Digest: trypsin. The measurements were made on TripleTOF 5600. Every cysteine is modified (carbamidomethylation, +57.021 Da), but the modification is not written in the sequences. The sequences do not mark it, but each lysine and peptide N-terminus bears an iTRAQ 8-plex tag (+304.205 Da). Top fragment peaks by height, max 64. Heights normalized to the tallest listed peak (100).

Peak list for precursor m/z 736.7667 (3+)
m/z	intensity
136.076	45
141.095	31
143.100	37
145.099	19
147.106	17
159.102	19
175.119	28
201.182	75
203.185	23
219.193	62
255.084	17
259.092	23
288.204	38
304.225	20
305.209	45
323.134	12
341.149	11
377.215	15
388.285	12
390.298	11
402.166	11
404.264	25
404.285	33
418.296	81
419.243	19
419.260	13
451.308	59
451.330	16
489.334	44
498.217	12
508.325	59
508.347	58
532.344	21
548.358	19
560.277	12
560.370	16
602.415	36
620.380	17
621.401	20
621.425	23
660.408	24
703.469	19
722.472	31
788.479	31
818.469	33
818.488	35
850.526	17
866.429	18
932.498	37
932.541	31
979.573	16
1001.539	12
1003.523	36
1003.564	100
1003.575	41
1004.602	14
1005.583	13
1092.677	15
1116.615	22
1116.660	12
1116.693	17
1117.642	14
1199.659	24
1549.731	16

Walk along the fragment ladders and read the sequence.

The neutral mass calculated from the precursor m/z 736.7667 and charge 3+ is 2207.278 Da.

y ladder, starting at 19.018 for water plus a proton, read from the C-terminus:
y2 508.347: +489.329 = a gap (could be G + K(+304.21), in either order)
y3 621.425: +113.078 = L/I
y4 722.472: +101.047 = T
y5 850.526: +128.054 = Q
y6 979.573: +129.047 = E
What remains between the final y ion and the whole peptide (MH+)? 1228.71 = residues left unassigned

From the N-terminus, the b series, with one proton (1.007) as its origin:
b1 418.296: +417.289 = L/I with the terminal +304.21
b2 489.334: +71.038 = A
b3 602.415: +113.081 = L/I
b4 703.469: +101.054 = T
b5 818.488: +115.019 = D
b6 932.541: +114.053 = N
b7 1003.575: +71.034 = A
b8 1116.660: +113.085 = L/I

Across the two ladders, b 1116.660 to the complement of y 979.573: 113.06 = L/I

Reading, N- to C-terminus: LALTDNALLEQTL<gap 489.329> (unresolved stretches are given as masses). Mass does not tell L from I, so L stands for either.

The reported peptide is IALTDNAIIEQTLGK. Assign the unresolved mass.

489.329 = GK[iTRAQ8plex] (calculated 489.322)
Whole peptide: calculated 2207.299 Da, measured 2207.278.

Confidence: 99%
Identified fragments: a1+ 390.298; b1+ 418.296; b2+ 489.334; y2+ 508.347; b3+ 602.415; y3+ 621.425; b4+ 703.469; y4+ 722.472; b5+ 818.488; y5+ 850.526; b6+ 932.541; y6+ 979.573; b7+ 1003.575; y7+ 1092.677; b8+ 1116.660